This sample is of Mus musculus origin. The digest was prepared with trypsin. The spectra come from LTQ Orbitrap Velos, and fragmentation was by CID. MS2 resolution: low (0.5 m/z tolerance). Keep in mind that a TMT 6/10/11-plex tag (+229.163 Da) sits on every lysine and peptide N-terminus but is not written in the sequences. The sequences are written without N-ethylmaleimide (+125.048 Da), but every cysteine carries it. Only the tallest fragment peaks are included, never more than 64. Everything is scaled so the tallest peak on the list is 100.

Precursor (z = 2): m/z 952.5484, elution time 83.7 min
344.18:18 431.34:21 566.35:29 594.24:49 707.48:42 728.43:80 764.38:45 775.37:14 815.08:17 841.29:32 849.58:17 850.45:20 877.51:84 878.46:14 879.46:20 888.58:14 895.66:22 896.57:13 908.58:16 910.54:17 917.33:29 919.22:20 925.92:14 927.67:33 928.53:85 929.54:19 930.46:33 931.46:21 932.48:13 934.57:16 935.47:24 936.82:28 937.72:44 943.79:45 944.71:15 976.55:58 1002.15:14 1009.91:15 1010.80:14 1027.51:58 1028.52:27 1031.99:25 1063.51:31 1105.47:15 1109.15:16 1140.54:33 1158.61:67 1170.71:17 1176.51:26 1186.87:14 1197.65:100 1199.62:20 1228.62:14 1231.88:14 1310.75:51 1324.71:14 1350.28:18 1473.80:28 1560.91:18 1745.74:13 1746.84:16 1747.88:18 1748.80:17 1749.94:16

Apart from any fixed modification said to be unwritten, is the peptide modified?
The answer is no.

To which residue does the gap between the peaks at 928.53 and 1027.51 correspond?
The separation is 98.98, consistent with valine (V) at residue mass 99.07.

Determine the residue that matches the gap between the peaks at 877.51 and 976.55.
The two peaks differ by 99.04; this matches valine (V), residue mass 99.07.

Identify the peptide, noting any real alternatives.
NSYLGLVSLPAASVAGR, 0.99

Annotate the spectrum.
344.18 = b(1); 431.34 = b(2); 566.35 = a(3); 594.24 = b(3); 707.48 = b(4); 728.43 = y(8); 764.38 = b(5); 841.29 = y(9); 877.51 = b(6); 878.46 = b(6) isotope; 910.54 = y(10)-H2O; 928.53 = y(10); 929.54 = y(10) isotope; 943.79 = prec-H2O 2+; 976.55 = b(7); 1027.51 = y(11); 1028.52 = y(11) isotope; 1063.51 = b(8); 1140.54 = y(12); 1158.61 = b(9)-H2O; 1176.51 = b(9); 1197.65 = y(13); 1310.75 = y(14); 1473.80 = y(15); 1560.91 = y(16)

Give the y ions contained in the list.
y8, y9, y10, y11, y12, y13, y14, y15 and y16.

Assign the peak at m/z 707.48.
The ion at m/z 707.48 is b(4), corresponding to the first 4 residues (NSYL), charge 1+.

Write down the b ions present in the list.
b1, b2, b3, b4, b5, b6, b7, b8 and b9.

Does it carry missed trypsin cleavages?
No missed sites.